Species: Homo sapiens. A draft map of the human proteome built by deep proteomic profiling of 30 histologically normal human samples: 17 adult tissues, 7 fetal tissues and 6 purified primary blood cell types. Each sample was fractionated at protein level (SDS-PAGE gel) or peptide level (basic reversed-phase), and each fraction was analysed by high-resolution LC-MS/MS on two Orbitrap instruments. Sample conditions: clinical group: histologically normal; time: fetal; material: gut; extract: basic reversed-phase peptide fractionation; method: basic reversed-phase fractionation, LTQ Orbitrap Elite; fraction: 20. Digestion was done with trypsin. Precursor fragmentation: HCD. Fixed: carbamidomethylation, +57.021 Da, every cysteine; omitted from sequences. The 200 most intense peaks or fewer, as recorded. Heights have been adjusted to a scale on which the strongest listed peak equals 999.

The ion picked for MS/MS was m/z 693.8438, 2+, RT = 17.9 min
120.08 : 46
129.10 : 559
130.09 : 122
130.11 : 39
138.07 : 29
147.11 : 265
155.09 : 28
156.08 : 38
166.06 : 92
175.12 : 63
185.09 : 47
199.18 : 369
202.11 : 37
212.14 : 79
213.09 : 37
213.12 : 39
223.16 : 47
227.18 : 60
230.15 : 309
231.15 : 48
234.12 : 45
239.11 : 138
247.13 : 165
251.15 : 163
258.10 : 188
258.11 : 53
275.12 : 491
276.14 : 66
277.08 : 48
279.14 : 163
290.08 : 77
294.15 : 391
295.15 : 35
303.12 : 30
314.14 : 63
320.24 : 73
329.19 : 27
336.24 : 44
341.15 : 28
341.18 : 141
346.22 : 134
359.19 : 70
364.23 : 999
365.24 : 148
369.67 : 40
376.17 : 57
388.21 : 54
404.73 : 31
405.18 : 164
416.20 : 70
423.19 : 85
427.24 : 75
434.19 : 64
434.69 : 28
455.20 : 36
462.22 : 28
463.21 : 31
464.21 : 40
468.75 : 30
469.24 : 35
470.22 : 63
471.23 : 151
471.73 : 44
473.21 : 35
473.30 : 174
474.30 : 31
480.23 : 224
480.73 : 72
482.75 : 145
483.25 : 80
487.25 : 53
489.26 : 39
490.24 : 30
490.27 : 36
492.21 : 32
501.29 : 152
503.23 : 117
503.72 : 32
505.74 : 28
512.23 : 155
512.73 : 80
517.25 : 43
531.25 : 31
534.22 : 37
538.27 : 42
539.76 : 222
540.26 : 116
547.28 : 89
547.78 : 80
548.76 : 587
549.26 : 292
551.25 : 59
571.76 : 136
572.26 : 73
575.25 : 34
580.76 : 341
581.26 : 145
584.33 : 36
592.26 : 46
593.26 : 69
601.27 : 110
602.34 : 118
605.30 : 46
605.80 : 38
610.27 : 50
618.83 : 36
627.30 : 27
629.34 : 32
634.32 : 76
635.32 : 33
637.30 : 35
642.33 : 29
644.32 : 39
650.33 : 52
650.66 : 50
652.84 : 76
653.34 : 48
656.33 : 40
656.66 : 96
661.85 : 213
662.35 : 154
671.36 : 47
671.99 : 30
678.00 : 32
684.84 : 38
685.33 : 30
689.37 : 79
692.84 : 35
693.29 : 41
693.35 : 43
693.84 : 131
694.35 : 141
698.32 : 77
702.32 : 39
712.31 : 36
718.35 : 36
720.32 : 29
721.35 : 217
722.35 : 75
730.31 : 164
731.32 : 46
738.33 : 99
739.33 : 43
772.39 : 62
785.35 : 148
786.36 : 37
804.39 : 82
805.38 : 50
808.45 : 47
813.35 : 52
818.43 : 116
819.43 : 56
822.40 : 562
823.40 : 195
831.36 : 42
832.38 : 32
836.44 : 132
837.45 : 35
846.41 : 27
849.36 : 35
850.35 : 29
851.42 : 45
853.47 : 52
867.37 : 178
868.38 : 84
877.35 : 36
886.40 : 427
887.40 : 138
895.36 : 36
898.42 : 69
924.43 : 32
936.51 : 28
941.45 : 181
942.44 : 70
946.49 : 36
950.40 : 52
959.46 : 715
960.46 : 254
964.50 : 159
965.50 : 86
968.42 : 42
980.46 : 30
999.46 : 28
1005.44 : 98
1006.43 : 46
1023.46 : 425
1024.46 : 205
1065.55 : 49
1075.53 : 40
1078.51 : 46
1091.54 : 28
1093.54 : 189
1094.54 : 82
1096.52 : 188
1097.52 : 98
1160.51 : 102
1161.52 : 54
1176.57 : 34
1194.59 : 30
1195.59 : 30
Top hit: IIHHTSFQEM[Oxidation]K
How sure: confident, 99%
Other possibilities: n/a
PTMs: oxidation on M10 | Molecular formula: C61H95N17O18S | Source protein: Sulfotransferase 1E1 (SULT1E1, P49888) | Protein's organism: Homo sapiens | Observed mass: 1385.673 Da
Fragment ions:
y1	147.11
y2	294.15
y3	423.19
y4	551.25
y5	698.32
y6	785.35
y7	886.40
y8	1023.46
y8^2	512.23
y9	1160.51
y9^2	580.76
y10^2	637.30
b2	227.18
b3	364.23
b4	501.29
b5	602.34
b6	689.37
b7	836.44
b8	964.50
b8^2	482.75
b9	1093.54
b9^2	547.28
y1-H2O	129.10
y1-NH3	130.09
y2-CH4SO	230.15
y2-H2O	276.14
y3-CH4SO	359.19
y3-H2O	405.18
y4-CH4SO	487.25
y4-NH3	534.22
y5-CH4SO	634.32
y5-NH3^2	341.15
y6-CH4SO	721.35
y7-CH4SO	822.40
y8-CH4SO	959.46
y8-H2O	1005.44
y8-NH3	1006.43
y8-CH4SO^2	480.23
y8-H2O^2	503.23
y9-CH4SO	1096.52
y9-CH4SO^2	548.76
y9-H2O^2	571.76
y10-CH4SO^2	605.30
b3-H2O	346.22
b5-H2O	584.33
b6-H2O	671.36
b7-H2O	818.43
b8-H2O	946.49
b9-H2O	1075.53
b9-H2O^2	538.27
b10-CH4SO	1176.57
a2	199.18
a3	336.24
a4	473.30
a7	808.45
a8	936.51
a9	1065.55
precursor-CH4SO^2	661.85
precursor-H2O^2	684.84
precursor-NH3^2	685.33
precursor^2	693.84
int. IH-CO	223.16
int. HT	239.11
int. HH-CO	247.13
int. IH	251.15
int. QE	258.11
int. HH	275.12
int. EM[Oxidation]	277.08
int. HHT	376.17
int. IHH	388.21
int. HHTS	463.21
int. TSFQ	464.21
int. HTSF	473.21
int. SFQE	492.21
Imm-F	120.08
y1-H2O isotope	130.11
y2-CH4SO isotope	231.15
y2 isotope	295.15
b3 isotope	365.24
a4 isotope	474.30
y8-CH4SO^2 isotope	480.73
b8^2 isotope	483.25
y8^2 isotope	512.73
b9^2 isotope	547.78
y9-CH4SO^2 isotope	549.26
y9-H2O^2 isotope	572.26
y9^2 isotope	581.26
y10-CH4SO^2 isotope	605.80
y5-CH4SO isotope	635.32
precursor-CH4SO^2 isotope	662.35
precursor^2 isotope	694.35
y6-CH4SO isotope	722.35
y6 isotope	786.36
b7-H2O isotope	819.43
y7-CH4SO isotope	823.40
b7 isotope	837.45
y7 isotope	887.40
y8-CH4SO isotope	960.46
b8 isotope	965.50
y8 isotope	1024.46
b9 isotope	1094.54
y9-CH4SO isotope	1097.52
y9 isotope	1161.52